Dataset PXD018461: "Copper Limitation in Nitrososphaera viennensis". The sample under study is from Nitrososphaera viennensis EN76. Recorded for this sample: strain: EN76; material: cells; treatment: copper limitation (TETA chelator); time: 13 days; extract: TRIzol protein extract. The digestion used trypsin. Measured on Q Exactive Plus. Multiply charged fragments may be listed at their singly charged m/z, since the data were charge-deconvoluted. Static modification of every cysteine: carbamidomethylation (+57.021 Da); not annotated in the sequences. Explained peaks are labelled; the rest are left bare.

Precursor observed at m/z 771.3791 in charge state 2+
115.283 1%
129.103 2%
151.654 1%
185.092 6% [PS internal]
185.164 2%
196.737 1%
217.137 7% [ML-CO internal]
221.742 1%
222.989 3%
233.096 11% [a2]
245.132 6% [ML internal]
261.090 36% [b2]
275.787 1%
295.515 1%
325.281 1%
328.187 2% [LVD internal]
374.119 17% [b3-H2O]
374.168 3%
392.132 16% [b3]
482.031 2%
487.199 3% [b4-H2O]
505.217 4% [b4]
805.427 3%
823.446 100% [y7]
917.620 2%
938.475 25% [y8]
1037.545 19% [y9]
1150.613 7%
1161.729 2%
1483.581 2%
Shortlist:
  EMMLVDPSIGFFR (confidence 0.90)
Mass error: +1.2 ppm
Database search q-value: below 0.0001
Organism: Nitrososphaera viennensis
Measured neutral mass: 1540.744 Da
Residues whose order the peaks leave open: E1-M2, P7-R13